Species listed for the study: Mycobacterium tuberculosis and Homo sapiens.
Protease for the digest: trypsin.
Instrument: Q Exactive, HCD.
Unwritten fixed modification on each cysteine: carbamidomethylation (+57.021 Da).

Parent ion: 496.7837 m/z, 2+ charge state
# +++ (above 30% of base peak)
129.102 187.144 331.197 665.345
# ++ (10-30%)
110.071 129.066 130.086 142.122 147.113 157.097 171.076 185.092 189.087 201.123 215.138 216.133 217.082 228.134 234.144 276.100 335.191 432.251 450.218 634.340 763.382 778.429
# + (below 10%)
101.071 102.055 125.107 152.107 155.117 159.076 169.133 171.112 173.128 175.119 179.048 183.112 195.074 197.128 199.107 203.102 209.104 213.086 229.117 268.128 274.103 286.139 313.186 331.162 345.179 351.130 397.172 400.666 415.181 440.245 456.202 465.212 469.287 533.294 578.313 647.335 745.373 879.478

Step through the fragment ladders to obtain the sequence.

Precursor at m/z 496.7837 and 2+, hence neutral mass 991.553 Da.

Here is the y series, read from the C-terminus and starting from water plus a proton (19.018):
y1 147.113: +128.095 = K
y2 234.144: +87.031 = S
y3 335.191: +101.047 = T
y4 450.218: +115.027 = D
y5 578.313: +128.095 = K
y6 665.345: +87.032 = S
y7 778.429: +113.084 = L/I
y8 879.478: +101.049 = T
Between the last y ion and the whole peptide (MH+): 113.08 = L/I

The peptide comes out as LTISKDTSK, calculated mass 991.555 Da. These steps cannot tell L from I.

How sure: 99%
Fragment ions: 129.102 (y1-H2O), 130.086 (y1-NH3), 147.113 (y1), 187.144 (a2), 197.128 (b2-H2O), 215.138 (b2), 216.133 (y2-H2O), 234.144 (y2), 331.162 (SKD internal), 335.191 (y3), 440.245 (y8(2+)), 450.218 (y4), 578.313 (y5), 647.335 (y6-H2O), 665.345 (y6), 778.429 (y7), 879.478 (y8)
Likely co-fragmented peptide: AGVETTTPSK/2 at m/z 495.76, with 129.066 (b2), 228.134 (b3), 331.197 (y3), 533.294 (y5), 634.340 (y6), 763.382 (y7)